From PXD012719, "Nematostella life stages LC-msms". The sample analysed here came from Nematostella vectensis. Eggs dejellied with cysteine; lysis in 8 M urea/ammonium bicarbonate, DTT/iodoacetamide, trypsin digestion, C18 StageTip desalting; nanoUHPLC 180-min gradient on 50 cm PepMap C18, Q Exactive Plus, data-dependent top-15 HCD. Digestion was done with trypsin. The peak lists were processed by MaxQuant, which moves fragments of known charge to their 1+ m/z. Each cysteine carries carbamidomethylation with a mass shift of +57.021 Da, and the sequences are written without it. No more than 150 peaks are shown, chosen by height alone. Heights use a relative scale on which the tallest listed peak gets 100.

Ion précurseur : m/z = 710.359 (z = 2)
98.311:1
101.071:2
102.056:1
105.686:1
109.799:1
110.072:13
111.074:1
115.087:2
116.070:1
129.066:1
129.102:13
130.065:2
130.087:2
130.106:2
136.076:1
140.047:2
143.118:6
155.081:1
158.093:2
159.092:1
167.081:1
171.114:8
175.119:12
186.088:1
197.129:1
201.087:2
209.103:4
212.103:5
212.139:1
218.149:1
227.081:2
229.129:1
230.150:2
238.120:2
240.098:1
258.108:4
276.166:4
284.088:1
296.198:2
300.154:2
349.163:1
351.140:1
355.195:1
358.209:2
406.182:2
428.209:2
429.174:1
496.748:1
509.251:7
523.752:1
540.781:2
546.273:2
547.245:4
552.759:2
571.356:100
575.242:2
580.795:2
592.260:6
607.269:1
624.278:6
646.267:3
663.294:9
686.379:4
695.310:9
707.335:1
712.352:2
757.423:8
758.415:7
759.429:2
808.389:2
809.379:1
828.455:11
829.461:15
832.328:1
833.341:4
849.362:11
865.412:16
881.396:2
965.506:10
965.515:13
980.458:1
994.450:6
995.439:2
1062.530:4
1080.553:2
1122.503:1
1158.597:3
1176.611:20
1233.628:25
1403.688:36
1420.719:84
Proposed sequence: WGPNHAADPVVTR
Estimated confidence: 0.99
Calculated mass: 1418.7055 Da
Matched intensity: 47%
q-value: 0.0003
Protein: Nudix hydrolase domain-containing protein (NEMVEDRAFT_v1g136849, A7SXK7)
Residues: 110-122
Species: Nematostella vectensis
Residues whose order the peaks leave open: P3-N4, P9-V11
Assignments: [(110.072, "imm(H)"), (111.074, "imm(H) M+1"), (155.081, "GP internal"), (158.093, "y1-NH3"), (159.092, "imm(W)"), (175.119, "y1"), (197.129, "PV internal"), (209.103, "HA internal"), (212.103, "PN internal"), (258.108, "AAD internal"), (276.166, "y2"), (296.198, "PVV internal"), (349.163, "PNH internal"), (358.209, "y3-NH3"), (406.182, "GPNH internal"), (571.356, "y5"), (592.260, "b5"), (646.267, "b6-NH3"), (663.294, "b6"), (686.379, "y6"), (757.423, "y7"), (828.455, "y8"), (832.328, "b8-NH3"), (849.362, "b8"), (965.515, "y9"), (1062.530, "y10-NH3"), (1158.597, "y11-H2O"), (1176.611, "y11"), (1233.628, "y12")]